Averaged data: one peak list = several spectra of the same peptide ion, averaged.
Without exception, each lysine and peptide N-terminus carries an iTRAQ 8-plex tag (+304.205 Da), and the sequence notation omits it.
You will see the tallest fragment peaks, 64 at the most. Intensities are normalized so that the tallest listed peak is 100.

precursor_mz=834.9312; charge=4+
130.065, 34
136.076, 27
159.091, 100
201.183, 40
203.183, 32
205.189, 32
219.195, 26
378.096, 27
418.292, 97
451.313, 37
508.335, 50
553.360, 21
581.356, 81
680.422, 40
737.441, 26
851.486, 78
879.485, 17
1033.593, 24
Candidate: LYVGNLSWGVDDM(ox)ALENLFNEQGK
Confidence in the match: weak, 55%
Competing matches: LYVGNLSW(ox)GVDDMALENLFNEQGK - very weak, 35%
Too few site-determining ions to place the modification firmly.
Taxon: Arabidopsis thaliana
Peak annotations for the leading candidate: 136.076 -> imm Y | 159.091 -> imm W | 378.096 -> int(DDM(ox)) | 418.292 -> b1 | 451.313 -> y1 | 508.335 -> y2 | 553.360 -> a2 | 581.356 -> b2 | 680.422 -> b3 | 737.441 -> b4 | 851.486 -> b5 | 879.485 -> y5 | 1033.593 -> b7-H2O

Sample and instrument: Derived from Arabidopsis thaliana. The experiment used HCD for fragmentation.